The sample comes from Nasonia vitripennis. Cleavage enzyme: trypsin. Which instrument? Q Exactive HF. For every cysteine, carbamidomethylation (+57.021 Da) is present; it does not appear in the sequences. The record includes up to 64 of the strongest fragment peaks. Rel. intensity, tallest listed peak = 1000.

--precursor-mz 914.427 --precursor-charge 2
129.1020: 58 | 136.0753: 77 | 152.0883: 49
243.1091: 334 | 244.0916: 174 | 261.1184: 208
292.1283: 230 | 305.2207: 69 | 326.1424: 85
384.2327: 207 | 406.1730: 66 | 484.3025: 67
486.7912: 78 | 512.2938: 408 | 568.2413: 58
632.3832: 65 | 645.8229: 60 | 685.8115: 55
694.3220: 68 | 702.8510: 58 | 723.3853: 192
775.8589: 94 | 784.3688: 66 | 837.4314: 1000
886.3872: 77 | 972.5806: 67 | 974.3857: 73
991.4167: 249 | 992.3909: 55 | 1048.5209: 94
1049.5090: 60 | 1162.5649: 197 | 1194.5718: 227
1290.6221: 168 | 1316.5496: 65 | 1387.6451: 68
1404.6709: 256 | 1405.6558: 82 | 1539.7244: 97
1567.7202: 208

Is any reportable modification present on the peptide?
No modification to report.

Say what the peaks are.
261.1184,y2 +QN
991.4167,y8
1316.5496,y12
384.2327,b4
512.2938,b5 +Q
723.3853,b8 +PGG
837.4314,b9 +N
1048.5209,b11 +PN
1162.5649,b12 +N
1290.6221,b13 +Q
645.8229,b13^2
1404.6709,b14 +N
1567.7202,b15 +Y
784.3688,b15^2
243.1091,y2-18
244.0916,y2-17
406.1730,y3-18
974.3857,y8-17
1387.6451,b14-17
694.3220,b14-17^2
775.8589,b15-17^2
1539.7244,a15
292.1283,YQ internal
326.1424,NPN internal
568.2413,PNNQN internal
136.0753,Y immonium

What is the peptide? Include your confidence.
GGLRQPGGNPNNQNYQN
Confidence: 0.99

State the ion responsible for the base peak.
m/z 837.4314 is b9: the first 9 residues (GGLRQPGGN), charge 1+.